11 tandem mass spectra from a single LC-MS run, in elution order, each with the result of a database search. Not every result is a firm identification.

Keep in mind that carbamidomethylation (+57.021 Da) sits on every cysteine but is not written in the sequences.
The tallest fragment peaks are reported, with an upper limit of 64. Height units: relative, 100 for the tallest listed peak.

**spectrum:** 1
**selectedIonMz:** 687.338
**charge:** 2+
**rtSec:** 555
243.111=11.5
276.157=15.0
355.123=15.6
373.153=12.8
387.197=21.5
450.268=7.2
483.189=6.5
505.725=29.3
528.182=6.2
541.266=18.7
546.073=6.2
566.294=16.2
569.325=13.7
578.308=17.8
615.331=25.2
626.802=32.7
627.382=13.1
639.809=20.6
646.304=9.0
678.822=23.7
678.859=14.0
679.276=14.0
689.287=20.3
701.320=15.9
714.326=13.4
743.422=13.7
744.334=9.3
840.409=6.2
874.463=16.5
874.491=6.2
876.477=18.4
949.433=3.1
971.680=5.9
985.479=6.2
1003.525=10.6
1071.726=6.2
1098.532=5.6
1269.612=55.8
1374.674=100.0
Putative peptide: NQEQMKPLEEK
Confidence: probable
Also possible: none close
Precursor neutral mass: 1372.661 Da
Ions assigned: 243.111 b2 | 276.157 y2 | 355.123 b3-NH3 | 483.189 b4-NH3 | 566.294 y9^2 | 615.331 y5 | 678.822 precursor-NH3^2 | 743.422 y6 | 874.463 y7 | 1098.532 b9

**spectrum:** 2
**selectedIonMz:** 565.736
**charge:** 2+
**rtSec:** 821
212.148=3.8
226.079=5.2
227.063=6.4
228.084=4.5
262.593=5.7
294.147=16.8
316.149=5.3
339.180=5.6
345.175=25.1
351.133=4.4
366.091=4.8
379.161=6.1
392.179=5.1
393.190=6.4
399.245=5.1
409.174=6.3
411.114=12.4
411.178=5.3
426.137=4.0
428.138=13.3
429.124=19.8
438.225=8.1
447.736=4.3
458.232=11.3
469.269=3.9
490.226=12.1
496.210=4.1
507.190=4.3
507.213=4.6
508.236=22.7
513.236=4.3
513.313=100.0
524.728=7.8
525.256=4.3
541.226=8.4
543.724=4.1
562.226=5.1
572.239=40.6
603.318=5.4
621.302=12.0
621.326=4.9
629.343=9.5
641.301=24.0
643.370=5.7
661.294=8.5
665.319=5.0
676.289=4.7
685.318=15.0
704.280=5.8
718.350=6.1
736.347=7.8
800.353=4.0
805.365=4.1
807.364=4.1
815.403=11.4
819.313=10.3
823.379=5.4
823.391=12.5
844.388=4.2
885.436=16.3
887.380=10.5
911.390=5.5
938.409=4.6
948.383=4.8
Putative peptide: QDSDIYDM(+15.99)K
Confidence: confident
Also possible: none close
Precursor neutral mass: 1129.457 Da
Ions assigned: 226.079 b2-H2O | 227.063 b2-NH3 | 294.147 y2 | 316.149 int. SDI | 345.175 y3-CH4SO | 392.179 int. DIY | 409.174 y3 | 428.138 b4-H2O | 429.124 b4-NH3 | 508.236 y4-CH4SO | 541.226 b5-H2O | 572.239 y4 | 621.326 y5-CH4SO | 685.318 y5 | 704.280 b6-H2O | 736.347 y6-CH4SO | 800.353 y6 | 819.313 b7-H2O | 823.379 y7-CH4SO | 887.380 y7 | 938.409 y8-CH4SO

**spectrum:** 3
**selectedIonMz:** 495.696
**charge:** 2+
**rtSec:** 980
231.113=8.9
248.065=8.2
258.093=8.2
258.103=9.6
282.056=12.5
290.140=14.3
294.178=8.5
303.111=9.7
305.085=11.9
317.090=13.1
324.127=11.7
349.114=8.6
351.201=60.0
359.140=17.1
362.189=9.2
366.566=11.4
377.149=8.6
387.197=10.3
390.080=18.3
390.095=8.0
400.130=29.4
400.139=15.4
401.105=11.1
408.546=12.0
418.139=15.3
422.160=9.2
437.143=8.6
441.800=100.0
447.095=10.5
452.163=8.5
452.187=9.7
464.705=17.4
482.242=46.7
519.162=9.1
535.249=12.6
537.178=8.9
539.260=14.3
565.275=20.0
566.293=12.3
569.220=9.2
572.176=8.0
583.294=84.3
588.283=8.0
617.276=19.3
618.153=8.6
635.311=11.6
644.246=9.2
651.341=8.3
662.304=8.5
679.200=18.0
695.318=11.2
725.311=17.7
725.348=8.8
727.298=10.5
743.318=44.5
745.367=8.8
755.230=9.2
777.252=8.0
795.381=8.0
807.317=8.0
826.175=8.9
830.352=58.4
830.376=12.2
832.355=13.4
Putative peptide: CSCTMGFK
Confidence: probable
Also possible: none close
Precursor neutral mass: 989.377 Da
Ions assigned: 248.065 b2 | 294.178 y2 | 349.114 int. SCT | 351.201 y3 | 390.095 b3-H2O | 482.242 y4 | 565.275 y5-H2O | 583.294 y5 | 679.200 b6-H2O | 725.311 y6-H2O | 743.318 y6 | 830.352 y7

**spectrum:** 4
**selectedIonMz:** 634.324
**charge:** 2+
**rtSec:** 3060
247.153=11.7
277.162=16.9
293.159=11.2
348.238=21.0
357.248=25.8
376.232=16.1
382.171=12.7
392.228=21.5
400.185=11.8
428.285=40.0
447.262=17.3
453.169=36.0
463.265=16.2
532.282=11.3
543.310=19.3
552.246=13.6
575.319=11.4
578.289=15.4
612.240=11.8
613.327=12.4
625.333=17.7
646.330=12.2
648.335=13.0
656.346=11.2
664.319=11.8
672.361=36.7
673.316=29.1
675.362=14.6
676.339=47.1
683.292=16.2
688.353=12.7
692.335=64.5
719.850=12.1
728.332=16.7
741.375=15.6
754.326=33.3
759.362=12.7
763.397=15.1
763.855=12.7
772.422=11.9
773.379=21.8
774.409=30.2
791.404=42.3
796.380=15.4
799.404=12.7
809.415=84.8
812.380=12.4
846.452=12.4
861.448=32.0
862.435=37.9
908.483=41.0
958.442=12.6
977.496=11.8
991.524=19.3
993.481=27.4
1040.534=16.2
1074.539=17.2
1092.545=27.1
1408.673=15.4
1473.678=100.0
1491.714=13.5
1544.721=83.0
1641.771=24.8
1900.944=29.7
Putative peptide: unassigned
Precursor neutral mass: 1266.633 Da

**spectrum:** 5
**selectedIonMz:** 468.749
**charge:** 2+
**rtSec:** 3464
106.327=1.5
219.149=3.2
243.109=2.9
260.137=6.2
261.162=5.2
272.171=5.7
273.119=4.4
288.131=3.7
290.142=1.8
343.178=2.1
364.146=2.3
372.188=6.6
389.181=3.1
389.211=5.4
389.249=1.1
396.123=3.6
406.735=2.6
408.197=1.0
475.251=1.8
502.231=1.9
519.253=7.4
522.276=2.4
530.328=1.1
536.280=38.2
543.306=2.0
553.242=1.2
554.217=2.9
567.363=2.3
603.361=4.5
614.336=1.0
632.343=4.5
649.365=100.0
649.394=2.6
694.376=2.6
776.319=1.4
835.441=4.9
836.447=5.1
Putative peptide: TWIFVDR
Confidence: probable
Also possible: none close
Precursor neutral mass: 935.483 Da
Ions assigned: 260.137 a2 | 273.119 y2-NH3 | 288.131 b2 | 290.142 y2 | 372.188 y3-NH3 | 389.211 y3 | 475.251 int. IFVD | 519.253 y4-NH3 | 536.280 y4 | 632.343 y5-NH3 | 649.365 y5 | 835.441 y6 | 836.447 y6 iso1

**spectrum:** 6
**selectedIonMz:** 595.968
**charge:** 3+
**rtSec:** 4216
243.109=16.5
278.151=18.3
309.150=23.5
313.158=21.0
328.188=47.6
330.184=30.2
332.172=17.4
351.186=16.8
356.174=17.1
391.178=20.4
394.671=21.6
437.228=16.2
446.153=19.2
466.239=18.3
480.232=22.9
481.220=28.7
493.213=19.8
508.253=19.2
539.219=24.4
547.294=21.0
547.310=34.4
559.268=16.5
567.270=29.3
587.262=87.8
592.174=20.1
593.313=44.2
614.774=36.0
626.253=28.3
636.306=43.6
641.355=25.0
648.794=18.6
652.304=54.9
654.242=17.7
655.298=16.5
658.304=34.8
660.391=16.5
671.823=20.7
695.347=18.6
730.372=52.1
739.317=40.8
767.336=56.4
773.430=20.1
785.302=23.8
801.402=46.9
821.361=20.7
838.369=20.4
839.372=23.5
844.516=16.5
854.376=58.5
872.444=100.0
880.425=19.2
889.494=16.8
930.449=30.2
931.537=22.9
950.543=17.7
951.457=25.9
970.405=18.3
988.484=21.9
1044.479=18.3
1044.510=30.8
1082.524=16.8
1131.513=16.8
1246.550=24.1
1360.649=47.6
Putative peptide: LVDVLDSGDAAHLAMMK
Confidence: confident
Also possible: none close
Precursor neutral mass: 1784.882 Da
Ions assigned: 278.151 y2 | 328.188 b3 | 480.232 y4 | 593.313 y5 | 614.774 y12-H2O^2 | 671.823 y13-NH3^2 | 730.372 y6 | 801.402 y7 | 872.444 y8 | 1044.510 y10 | 1131.513 y11 | 1246.550 y12

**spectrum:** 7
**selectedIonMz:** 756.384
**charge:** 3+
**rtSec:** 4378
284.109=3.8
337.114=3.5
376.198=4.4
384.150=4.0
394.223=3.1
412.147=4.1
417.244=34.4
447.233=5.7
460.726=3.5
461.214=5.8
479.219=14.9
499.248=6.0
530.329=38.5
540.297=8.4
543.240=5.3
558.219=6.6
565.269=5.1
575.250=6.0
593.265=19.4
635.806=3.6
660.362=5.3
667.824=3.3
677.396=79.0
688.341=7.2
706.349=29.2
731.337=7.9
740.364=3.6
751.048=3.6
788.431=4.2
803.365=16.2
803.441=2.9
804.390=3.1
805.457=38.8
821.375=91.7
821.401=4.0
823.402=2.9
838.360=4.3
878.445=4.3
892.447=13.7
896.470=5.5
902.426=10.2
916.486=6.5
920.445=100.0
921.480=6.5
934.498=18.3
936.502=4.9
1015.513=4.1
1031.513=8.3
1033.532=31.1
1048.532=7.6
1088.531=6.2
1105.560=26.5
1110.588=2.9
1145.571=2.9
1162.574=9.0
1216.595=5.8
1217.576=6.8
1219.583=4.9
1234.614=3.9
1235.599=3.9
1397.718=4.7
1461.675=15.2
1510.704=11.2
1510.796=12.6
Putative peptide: no reliable match
Precursor neutral mass: 2266.130 Da

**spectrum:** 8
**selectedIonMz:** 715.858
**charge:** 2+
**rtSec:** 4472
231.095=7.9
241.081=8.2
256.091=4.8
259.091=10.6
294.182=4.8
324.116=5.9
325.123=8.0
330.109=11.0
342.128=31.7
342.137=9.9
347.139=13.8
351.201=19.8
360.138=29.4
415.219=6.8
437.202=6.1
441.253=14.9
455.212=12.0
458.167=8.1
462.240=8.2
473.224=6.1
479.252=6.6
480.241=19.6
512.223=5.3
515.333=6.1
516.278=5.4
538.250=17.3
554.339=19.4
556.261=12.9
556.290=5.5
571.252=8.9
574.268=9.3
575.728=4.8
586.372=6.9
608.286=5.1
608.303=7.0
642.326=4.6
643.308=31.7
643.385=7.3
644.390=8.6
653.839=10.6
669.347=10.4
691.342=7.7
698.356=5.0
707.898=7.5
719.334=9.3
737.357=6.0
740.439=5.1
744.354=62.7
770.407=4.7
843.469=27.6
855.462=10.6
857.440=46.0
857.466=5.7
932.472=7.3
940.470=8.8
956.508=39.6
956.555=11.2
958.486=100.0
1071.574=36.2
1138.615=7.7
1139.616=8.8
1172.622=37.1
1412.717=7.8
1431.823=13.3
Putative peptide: ETELPVPSSCRR
Confidence: likely
Also possible: none close
Precursor neutral mass: 1429.701 Da
Ions assigned: 231.095 b2 | 294.182 int. PVP | 342.128 b3-H2O | 360.138 b3 | 455.212 b4-H2O | 473.224 b4 | 642.326 y11-H2O^2 | 669.347 b6 | 744.354 y6-H2O | 940.470 b9 | 958.486 y8 | 1071.574 y9

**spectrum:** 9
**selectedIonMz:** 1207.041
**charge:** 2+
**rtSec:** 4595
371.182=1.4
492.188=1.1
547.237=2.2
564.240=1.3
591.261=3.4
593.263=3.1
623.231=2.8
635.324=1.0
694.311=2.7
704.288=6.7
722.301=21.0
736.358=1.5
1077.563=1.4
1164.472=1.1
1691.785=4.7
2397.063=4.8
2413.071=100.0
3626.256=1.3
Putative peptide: MGTAMMVPTEDGDLDLTCTNLK
Confidence: probable
Also possible: none close
Precursor neutral mass: 2412.067 Da
Ions assigned: 492.188 b5 | 623.231 b6 | 635.324 y5 | 694.311 a7 | 704.288 b7-H2O | 722.301 b7 | 736.358 y6 | 1077.563 y9 | 1164.472 b11 | 1691.785 y15 | 2413.071 precursor

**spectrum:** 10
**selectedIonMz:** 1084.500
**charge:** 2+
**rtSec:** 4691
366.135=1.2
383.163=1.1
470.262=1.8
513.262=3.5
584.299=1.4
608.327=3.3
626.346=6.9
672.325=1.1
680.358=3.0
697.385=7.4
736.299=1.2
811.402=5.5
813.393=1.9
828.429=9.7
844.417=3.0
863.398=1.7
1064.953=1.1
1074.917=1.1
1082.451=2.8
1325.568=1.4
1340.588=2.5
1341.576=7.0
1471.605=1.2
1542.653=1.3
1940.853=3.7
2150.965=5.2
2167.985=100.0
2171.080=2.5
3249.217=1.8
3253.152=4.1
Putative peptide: NIGDLLAMPYGCGEQNM(+15.99)LR
Confidence: probable
Also possible: none close
Precursor neutral mass: 2166.985 Da
Ions assigned: 513.262 b5 | 608.327 b6-H2O | 626.346 b6 | 680.358 b7-NH3 | 697.385 b7 | 736.299 y12^2 | 811.402 b8-NH3 | 828.429 b8 | 863.398 y7 | 1340.588 y11 | 1471.605 y12 | 1542.653 y13 | 1940.853 y17 | 2167.985 precursor

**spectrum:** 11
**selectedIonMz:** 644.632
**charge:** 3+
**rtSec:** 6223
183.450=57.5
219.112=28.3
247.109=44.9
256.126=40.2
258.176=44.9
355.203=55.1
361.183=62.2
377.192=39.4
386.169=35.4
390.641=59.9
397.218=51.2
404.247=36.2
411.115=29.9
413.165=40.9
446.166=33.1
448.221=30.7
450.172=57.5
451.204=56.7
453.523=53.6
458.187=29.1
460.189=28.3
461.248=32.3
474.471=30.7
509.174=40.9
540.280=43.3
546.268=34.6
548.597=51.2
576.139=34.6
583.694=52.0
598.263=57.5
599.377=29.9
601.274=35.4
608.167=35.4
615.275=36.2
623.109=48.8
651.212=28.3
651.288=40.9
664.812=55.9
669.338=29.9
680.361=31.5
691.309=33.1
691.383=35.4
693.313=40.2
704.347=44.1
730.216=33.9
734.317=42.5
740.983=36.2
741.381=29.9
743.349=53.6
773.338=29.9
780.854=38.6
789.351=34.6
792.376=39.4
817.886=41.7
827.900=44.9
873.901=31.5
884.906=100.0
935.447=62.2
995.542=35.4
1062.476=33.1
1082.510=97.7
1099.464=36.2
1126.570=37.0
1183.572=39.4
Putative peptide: VDGNAFVM(+15.99)FGVMEDEKK
Confidence: probable
Also possible: none close
Precursor neutral mass: 1930.874 Da
Ions assigned: 258.176 y2-NH3 | 386.169 b4 | 404.247 y3 | 615.275 y10^2 | 664.812 y11^2 | 935.447 y8 | 1082.510 y9

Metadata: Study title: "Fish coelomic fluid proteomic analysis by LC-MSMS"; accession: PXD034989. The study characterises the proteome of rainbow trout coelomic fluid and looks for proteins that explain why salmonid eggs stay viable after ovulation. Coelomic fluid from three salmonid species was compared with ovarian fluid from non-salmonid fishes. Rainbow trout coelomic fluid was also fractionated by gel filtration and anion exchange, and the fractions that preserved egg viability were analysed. Protein digestion was performed with trypsin. Spectrometer: timsTOF Pro.